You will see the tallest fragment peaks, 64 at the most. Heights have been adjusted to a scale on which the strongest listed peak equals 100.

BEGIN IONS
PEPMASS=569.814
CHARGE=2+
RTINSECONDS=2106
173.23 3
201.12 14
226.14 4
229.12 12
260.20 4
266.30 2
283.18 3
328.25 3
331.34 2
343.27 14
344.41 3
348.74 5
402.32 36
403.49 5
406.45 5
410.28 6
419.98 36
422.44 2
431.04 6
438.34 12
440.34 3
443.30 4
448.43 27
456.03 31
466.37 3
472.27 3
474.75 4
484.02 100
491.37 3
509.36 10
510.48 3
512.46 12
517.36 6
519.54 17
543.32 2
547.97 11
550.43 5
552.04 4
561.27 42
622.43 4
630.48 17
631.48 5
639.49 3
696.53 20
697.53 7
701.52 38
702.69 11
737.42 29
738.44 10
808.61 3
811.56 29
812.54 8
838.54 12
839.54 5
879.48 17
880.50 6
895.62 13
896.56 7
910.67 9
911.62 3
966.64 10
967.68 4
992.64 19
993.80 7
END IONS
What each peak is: 260.20 = y2, 331.34 = y3, 402.32 = y4, 517.36 = y5, 630.48 = y6, 701.52 = y7, 838.54 = y8, 419.98 = y8^2+, 895.62 = y9, 448.43 = y9^2+, 966.64 = y10, 484.02 = y10^2+, 519.54 = y11^2+, 173.23 = b2, 438.34 = b5, 509.36 = b6, 622.43 = b7, 737.42 = b8, 808.61 = b9, 879.48 = b10, 992.64 = b11, 226.14 = b3-H2O, 283.18 = b4-H2O, 491.37 = b6-H2O, 410.28 = a5, 561.27 = precursor-H2O^2+, 403.49 = y4 isotope, 510.48 = b6 isotope, 631.48 = y6 isotope, 702.69 = y7 isotope, 738.44 = b8 isotope, 839.54 = y8 isotope, 880.50 = b10 isotope, 896.56 = y9 isotope, 967.68 = y10 isotope, 993.80 = b11 isotope
Call: TAAGHALDAALK (90%)
Mods: none; Elemental formula: C49H83N15O16; Theoretical neutral mass: 1137.6142 Da; Matched intensity: 70%; Bond coverage: 11 of 11; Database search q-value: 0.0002; Protein match: DNA-binding protein HU (BAE27_06535, A0A1E7YVE8); Position in protein: 19-30; Organism: Acidithiobacillus caldus; Neutral mass: 1137.613 Da; Residues the ladder does not order: none

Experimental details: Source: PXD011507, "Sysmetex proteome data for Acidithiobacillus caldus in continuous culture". Organism(s): Acidithiobacillus caldus. Acetone-precipitated proteins dissolved in urea/thiourea, reduced with DTT, alkylated with iodoacetamide, digested with LysC then trypsin, desalted on STAGE tips; nano-LC with a 180 min gradient, Orbitrap MS/MS, positive mode, data-dependent acquisition. Experimental condition: strain: DSM 8584; genome: GCF_000175575.2; setting: axenic continuous culture, 38 °C; medium: Mackintosh basal salt medium with 5 mM potassium tetrathionate, pH 2.0. Protein digestion was performed with trypsin. The fragmentation method was CID, and the measurements were made on LTQ Orbitrap Elite. Low-resolution MS/MS; allow 0.5 m/z on fragment masses.